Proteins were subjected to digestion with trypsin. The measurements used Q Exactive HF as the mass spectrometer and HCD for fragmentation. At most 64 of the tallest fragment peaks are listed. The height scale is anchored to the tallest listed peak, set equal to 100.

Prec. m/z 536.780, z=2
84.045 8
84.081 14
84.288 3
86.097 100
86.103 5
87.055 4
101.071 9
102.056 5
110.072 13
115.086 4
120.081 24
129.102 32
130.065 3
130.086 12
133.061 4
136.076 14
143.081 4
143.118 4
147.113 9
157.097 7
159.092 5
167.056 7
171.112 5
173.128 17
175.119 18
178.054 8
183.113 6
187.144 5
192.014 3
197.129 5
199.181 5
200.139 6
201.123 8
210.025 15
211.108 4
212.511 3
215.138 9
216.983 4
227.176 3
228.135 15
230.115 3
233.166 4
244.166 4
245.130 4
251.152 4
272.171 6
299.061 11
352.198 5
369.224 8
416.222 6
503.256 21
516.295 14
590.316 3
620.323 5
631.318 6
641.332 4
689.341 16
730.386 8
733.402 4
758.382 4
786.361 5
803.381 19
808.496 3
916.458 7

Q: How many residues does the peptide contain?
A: 10 residues long.

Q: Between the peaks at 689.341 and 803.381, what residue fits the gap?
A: Subtraction gives 114.040, which matches the residue mass of asparagine (N) (114.043).

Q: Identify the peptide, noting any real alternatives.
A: GVLNWSSGPR, probability 0.99

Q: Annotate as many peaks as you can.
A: 175.119 [y1 +R] | 272.171 [y2 +P] | 416.222 [y4 +SG] | 503.256 [y5 +S] | 689.341 [y6 +W] | 803.381 [y7 +N] | 916.458 [y8 +L] | 157.097 [b2 +GV] | 786.361 [y7-NH3] | 129.102 [a2] | 200.139 [int(LN-CO)] | 228.135 [int(LN)] | 86.097 [immonium L/I] | 87.055 [immonium N] | 159.092 [immonium W]
Probable second peptide in the scan: ITQVDFPPR (2+), giving 215.138 [b2] | 369.224 [y3] | 516.295 [y4] | 631.318 [y5] | 730.386 [y6]